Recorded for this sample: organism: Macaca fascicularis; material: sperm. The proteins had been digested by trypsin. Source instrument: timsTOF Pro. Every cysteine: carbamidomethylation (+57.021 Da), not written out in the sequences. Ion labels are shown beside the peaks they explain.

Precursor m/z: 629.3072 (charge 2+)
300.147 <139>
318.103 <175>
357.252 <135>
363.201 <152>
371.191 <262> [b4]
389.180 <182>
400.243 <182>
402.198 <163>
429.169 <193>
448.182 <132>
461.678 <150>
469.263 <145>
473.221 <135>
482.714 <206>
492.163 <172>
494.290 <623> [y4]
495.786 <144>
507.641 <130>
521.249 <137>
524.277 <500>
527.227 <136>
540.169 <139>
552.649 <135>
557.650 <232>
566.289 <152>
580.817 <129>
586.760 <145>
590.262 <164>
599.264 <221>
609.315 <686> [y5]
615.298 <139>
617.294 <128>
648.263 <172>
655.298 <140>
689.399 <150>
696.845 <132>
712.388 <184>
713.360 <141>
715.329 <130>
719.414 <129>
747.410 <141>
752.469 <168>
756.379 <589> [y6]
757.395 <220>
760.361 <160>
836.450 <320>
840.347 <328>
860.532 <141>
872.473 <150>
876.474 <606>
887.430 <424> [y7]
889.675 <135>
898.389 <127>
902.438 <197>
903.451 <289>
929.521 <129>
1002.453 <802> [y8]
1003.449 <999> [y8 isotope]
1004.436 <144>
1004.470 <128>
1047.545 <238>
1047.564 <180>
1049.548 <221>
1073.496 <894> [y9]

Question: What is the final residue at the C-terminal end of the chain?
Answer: K, that is, lysine.

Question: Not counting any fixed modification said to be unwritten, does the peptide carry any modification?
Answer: No modifications to list.

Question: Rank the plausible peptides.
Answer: ALADMFDFLSK 99%